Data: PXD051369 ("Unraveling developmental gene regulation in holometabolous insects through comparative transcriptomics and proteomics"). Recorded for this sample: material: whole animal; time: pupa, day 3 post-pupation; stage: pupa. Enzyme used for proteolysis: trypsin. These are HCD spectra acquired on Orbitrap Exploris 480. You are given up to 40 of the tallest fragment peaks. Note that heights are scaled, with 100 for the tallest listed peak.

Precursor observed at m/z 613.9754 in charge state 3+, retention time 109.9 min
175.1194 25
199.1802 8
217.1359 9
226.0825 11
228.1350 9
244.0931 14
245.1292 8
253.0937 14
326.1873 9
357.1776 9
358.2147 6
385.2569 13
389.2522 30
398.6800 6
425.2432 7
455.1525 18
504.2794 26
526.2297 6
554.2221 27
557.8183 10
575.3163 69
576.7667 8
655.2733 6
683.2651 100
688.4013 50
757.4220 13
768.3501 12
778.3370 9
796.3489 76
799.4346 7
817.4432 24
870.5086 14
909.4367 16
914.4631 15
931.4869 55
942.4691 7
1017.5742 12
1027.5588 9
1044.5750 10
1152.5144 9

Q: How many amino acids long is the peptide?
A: 16 amino acid residues.

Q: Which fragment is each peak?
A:
y(1): 175.1194
y(3): 389.2522
y(4): 504.2794
y(5): 575.3163
y(6): 688.4013
y(7): 817.4432
y(8): 931.4869
y(9): 1044.5750
b(2): 253.0937
b(4): 455.1525
b(5): 554.2221
b(6): 683.2651
b(7): 796.3489
b(7) 2+: 398.6800
b(8): 909.4367
b(10): 1152.5144
b(10) 2+: 576.7667
y(7)-H2O: 799.4346
y(8)-NH3: 914.4631
b(7)-H2O: 778.3370
b(14)-NH3 2+: 768.3501
a(5): 526.2297
a(6): 655.2733
NE-H2O internal: 226.0825
LN internal: 228.1350
NE internal: 244.0931
LNE internal: 357.1776

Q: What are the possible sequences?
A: HDSDVELLNELADTLR
Reliability: 99%
Other candidates: none

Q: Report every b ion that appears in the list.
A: b2, b4, b5, b6, b7, b8 and b10.